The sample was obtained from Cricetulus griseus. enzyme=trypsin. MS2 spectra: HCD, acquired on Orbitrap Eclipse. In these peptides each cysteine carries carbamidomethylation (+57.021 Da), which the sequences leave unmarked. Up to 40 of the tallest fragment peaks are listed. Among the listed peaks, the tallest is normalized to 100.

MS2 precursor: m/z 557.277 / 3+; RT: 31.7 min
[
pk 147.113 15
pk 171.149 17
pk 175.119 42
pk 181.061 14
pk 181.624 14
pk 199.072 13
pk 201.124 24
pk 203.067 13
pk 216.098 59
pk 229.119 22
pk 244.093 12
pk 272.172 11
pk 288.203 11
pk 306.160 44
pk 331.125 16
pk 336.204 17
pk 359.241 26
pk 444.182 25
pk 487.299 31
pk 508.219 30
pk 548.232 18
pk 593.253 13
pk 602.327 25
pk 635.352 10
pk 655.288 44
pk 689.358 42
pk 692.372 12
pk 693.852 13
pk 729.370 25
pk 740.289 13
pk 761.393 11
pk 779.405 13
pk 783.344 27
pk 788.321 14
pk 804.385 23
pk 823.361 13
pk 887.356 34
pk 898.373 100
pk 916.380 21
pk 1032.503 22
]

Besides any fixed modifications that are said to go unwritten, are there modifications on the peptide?
No reportable modification.

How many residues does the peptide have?
16 residues long.

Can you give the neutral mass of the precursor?
Evaluating 3 × (m/z − 1.00728) gives 1668.809 Da.

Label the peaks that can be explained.
175.12 (y1), 288.20 (y2), 359.24 (y3), 487.30 (y4), 602.33 (y5), 689.36 (y6), 804.39 (y7), 336.20 (b3), 635.35 (b6), 692.37 (b7), 779.41 (b8), 761.39 (b8-H2O), 171.15 (a2), 244.09 (internal GEG), 331.13 (internal SDQ)

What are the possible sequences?
* VVHLGEGSSDSDQAIR | secure

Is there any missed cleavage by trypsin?
The peptide contains none.

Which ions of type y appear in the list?
y1, y2, y3, y4, y5, y6 and y7.